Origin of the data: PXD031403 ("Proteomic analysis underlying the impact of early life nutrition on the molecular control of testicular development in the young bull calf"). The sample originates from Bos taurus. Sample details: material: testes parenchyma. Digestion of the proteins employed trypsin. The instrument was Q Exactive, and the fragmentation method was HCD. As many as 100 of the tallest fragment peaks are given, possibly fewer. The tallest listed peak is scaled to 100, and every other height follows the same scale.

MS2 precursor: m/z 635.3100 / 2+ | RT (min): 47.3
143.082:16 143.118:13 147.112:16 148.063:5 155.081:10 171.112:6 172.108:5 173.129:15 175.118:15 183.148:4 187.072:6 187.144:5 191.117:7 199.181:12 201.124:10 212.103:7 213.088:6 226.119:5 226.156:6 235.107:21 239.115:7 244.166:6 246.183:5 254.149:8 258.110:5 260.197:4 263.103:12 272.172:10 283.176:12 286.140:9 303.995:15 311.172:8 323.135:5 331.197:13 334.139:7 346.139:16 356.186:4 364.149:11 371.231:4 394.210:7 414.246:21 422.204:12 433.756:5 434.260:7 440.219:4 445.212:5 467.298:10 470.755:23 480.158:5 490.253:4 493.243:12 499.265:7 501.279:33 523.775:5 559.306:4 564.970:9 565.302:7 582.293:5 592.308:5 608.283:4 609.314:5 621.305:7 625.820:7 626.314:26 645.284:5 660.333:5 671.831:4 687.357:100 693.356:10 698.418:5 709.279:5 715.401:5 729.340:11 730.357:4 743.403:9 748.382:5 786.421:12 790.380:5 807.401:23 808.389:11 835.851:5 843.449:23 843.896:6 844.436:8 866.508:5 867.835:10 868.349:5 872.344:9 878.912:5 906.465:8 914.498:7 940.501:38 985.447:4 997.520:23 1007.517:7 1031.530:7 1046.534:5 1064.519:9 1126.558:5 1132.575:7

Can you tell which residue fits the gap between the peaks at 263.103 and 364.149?
Measured gap 101.046 versus residue mass 101.048: a match to threonine (T).

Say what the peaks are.
y1+ at 147.112, a2+ at 235.107, b2+ at 263.103, b3-H2O+ at 346.139, b3+ at 364.149, y4+ at 422.204, b4-H2O+ at 445.212, y5+ at 493.243, y6+ at 592.308, y7+ at 693.356, y8-CH4SO+ at 743.403, y8-NH3+ at 790.380, y8+ at 807.401, y9+ at 906.465, y10+ at 1007.517

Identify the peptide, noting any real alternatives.
DFTVNTVAGAM[+15.9949]K [99%]
Likely also present: AAEGPGVWSPAAR, charge 2, m/z 634.82; its peaks: b2+ at 143.082, y1+ at 175.118, y4+ at 414.246, y5+ at 501.279, y6+ at 687.357, y7+ at 786.421, y8+ at 843.449, y9+ at 940.501, y10+ at 997.520, y11+ at 1126.558